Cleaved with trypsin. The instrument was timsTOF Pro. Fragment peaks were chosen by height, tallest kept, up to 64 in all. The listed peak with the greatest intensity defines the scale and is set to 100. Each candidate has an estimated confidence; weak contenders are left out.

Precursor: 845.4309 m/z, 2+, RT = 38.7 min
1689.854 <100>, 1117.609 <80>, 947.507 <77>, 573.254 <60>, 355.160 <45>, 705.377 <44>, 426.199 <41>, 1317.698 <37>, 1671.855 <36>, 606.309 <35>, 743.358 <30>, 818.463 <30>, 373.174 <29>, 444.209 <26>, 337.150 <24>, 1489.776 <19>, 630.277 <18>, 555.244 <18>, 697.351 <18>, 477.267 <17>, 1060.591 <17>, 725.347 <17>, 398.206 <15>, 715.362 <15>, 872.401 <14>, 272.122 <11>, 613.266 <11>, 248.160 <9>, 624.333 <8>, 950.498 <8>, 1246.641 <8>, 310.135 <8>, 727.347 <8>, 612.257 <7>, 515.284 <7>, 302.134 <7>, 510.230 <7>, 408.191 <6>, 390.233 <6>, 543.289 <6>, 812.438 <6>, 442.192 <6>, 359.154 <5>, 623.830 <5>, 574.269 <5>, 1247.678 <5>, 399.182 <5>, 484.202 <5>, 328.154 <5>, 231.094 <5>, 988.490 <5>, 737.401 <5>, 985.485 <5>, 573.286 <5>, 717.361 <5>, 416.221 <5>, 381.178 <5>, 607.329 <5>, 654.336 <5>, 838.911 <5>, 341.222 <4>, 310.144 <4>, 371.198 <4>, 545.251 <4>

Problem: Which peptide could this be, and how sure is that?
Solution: EAATAEGIEIVESAATK 99%

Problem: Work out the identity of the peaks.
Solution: 248.160 -> y2, 272.122 -> b3, 302.134 -> internal TAE, 355.160 -> b4-H2O, 359.154 -> internal TAEG, 373.174 -> b4, 390.233 -> y4, 426.199 -> b5-H2O, 444.209 -> b5, 477.267 -> y5, 555.244 -> b6-H2O, 573.254 -> b6, 606.309 -> y6, 612.257 -> b7-H2O, 623.830 -> y12^2, 624.333 -> y12^2 isotope, 630.277 -> b7, 705.377 -> y7, 715.362 -> a8, 725.347 -> b8-H2O, 743.358 -> b8, 818.463 -> y8, 872.401 -> b9, 947.507 -> y9, 985.485 -> b10, 1060.591 -> y10, 1117.609 -> y11, 1246.641 -> y12, 1317.698 -> y13, 1489.776 -> y15, 1689.854 -> parent

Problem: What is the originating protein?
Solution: ABC transporter, periplasmic substrate-binding protein, hypothetical (BruAb1_2028, Q57AK5), residues 181 to 197.

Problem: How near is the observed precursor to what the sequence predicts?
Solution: Computed m/z 845.4307, giving +0.2 ppm error.